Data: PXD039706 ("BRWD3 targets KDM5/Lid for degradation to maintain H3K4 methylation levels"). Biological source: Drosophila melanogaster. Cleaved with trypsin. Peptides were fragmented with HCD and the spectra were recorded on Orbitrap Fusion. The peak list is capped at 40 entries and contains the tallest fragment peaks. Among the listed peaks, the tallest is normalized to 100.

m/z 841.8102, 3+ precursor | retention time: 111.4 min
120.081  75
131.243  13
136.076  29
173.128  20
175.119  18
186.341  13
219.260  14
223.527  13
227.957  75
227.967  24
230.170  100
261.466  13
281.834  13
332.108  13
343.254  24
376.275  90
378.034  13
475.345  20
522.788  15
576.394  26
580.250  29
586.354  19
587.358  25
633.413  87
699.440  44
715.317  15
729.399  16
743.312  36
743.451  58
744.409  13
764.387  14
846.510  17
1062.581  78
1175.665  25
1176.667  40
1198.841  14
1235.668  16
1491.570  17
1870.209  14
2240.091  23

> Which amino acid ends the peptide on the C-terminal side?
K = lysine.

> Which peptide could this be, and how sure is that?
1. (tmt)-IGWIFTDLITDDASIGTVK(tmt) | very strong

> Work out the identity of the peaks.
tag ion: 230.170
y1: 376.275
y4: 633.413
b7: 1062.581
imm F: 120.081
b4: 699.440
y3: 576.394
b8: 1175.665
b1: 343.254
y2: 475.345
b3: 586.354
b5: 846.510
y10: 1235.668
internal-TDD: 332.108

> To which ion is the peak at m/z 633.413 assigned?
The ion y4 gives the peak at m/z 633.413; it corresponds to the last 4 residues (GTVK), charge 1+.

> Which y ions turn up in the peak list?
y1, y2, y3, y4 and y10.

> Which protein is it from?
Nuclear protein localization protein 4 homolog (Npl4, Q9VBP9), residues 342 to 360.

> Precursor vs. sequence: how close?
Expected m/z 841.8085; deviation +2.0 ppm.